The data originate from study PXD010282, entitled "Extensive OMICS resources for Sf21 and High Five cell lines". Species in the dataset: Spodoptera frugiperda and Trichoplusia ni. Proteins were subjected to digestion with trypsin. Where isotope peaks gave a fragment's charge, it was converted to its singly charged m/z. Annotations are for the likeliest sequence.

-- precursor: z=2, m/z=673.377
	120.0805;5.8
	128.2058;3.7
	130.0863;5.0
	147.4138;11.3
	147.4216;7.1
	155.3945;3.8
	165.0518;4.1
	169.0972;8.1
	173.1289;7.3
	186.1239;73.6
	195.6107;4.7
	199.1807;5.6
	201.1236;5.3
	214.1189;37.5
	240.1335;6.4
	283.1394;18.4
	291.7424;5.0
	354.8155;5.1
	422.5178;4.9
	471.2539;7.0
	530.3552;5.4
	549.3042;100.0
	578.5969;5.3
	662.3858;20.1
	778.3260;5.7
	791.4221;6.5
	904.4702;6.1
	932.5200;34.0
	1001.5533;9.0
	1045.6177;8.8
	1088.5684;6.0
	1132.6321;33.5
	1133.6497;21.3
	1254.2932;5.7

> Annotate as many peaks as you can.
549.3042 [y5], 662.3858 [y6], 932.5200 [y9], 1045.6177 [y10], 1132.6321 [y11], 214.1189 [b2], 471.2539 [b5], 130.0863 [y1-NH3], 283.1394 [b3-H2O], 186.1239 [a2], 169.0972 [int. PA], 173.1289 [int. SL-CO], 201.1236 [int. SL], 240.1335 [int. PAA]

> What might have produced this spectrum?
NVSLGNVIPAAYK, 99%

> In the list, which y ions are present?
y5, y6, y9, y10 and y11.

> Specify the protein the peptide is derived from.
Dipeptidyl peptidase 3 (LOC118282455, A0A9R0E2C0, Spodoptera frugiperda), residues 452 to 464 (not unique: other genes encoding it, 2).

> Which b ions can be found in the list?
b2 and b5.